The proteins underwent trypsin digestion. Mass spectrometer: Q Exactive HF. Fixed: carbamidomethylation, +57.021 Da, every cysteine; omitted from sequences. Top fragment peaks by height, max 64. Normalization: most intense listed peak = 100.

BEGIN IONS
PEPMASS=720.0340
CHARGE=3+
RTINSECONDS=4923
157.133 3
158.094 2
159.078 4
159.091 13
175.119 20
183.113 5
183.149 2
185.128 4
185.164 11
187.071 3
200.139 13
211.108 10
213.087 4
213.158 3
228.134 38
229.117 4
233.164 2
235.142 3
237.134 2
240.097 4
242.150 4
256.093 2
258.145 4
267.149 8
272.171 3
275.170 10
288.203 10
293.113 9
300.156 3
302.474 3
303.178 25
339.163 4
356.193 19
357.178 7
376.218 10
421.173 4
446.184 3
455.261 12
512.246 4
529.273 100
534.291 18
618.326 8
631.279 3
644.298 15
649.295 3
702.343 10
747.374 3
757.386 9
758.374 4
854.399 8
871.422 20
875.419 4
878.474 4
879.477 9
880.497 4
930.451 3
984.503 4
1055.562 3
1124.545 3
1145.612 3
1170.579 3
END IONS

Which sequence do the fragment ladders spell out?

For the precursor at m/z 720.0340 in charge state 3+, the neutral mass is 2157.080 Da.

We read the y series from the C-terminus, starting from water plus a proton (19.018):
y1 175.119: +156.101 = R
y2 303.178: +128.059 = Q
y4 529.273: +226.095 = a mass that would fit E + P
y5 644.298: +115.025 = D
y6 757.386: +113.088 = L/I
y7 871.422: +114.036 = N
y8 984.503: +113.081 = L/I
y(n) 1170.579: +186.076 = a mass that would fit W, or A + D, or E + G
Gap from the last y ion to MH+: 987.51 = an unassigned stretch

Reading the b ions from the N-terminus, with a proton (1.007) as the start:
b2 228.134: +227.127 = a mass that would fit A + R, or L/I + N, or Q + V
b3 356.193: +128.059 = Q
b4 455.261: +99.068 = V
b5 618.326: +163.065 = Y
b6 747.374: +129.048 = E
b7 875.419: +128.045 = Q

Between the cleavages of b 875.419 and y 1170.579, by the precursor mass: 113.10 = L/I

Putting the steps together: [227.127 Da]QVYEQL[186.076 Da]LNLD[226.095 Da]QR. This is not a full sequence. L = Leu or Ile.

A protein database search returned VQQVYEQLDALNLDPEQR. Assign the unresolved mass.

- VQ: calculated 227.127, observed 227.127
- DA: calculated 186.064, observed 186.076
- PE: calculated 226.095, observed 226.095
Its calculated mass is 2157.070 Da, and the precursor gives 2157.080.

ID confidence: 0.99
Fragment ions: 157.133: int AL-CO | 158.094: y1-NH3+ | 159.078: int DA-CO | 175.119: y1+ | 185.128: int AL | 187.071: int DA | 200.139: a2+ | 211.108: b2-NH3+ | 213.087: int DP | 228.134: b2+ | 229.117: int LD | 242.150: int QL | 293.113: int YE | 300.156: int LDA | 303.178: y2+ | 339.163: b3-NH3+ | 356.193: b3+ | 357.178: int QLD | 421.173: int YEQ | 455.261: b4+ | 512.246: y4-NH3+ | 529.273: y4+ | 618.326: b5+ | 644.298: y5+ | 747.374: b6+ | 757.386: y6+ | 854.399: y7-NH3+ | 871.422: y7+ | 875.419: b7+ | 984.503: y8+ | 1055.562: y9+ | 1170.579: y10+